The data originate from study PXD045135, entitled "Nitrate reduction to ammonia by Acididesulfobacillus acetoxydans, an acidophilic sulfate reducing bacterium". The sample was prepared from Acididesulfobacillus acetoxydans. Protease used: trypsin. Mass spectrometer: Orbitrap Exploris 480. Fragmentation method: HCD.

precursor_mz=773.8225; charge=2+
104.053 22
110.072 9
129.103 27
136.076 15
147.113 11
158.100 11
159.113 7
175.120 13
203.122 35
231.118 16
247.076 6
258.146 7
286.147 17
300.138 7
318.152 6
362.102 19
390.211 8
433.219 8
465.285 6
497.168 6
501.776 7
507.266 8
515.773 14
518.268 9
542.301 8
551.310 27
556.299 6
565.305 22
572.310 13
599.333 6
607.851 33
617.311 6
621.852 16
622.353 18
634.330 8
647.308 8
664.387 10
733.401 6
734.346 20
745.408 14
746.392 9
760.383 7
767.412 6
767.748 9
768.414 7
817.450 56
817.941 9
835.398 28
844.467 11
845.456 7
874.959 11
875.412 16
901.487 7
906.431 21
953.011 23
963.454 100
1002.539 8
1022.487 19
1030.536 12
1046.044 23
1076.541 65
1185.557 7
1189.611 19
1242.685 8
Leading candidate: MDDYFDNADAIEK, probability 0.90
PTMs: none; Mass error: +0.7 ppm; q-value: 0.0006; Organism: Acididesulfobacillus acetoxydans; Observed mass: 1545.630 Da
Peak labels: y1 147.113 | y7 760.383 | y8 875.412 | y9 1022.487 | y10 1185.557 | b2 247.076 | b3 362.102 | y1-18 129.103 | y2-18 258.146 | imm M 104.053 | imm Y 136.076
Further peaks fit a co-eluting peptide: ERFPSKVGEVILGATSEQGGTR (3+, m/z 773.41): y1 175.120 | y4 390.211 | b3 433.219 | y5 518.268 | b5 617.311 | y7 734.346 | y8 835.398 | b7 844.467 | b8 901.487 | y9 906.431 | y10 963.454 | b9 1030.536 | y11 1076.541 | b11 1242.685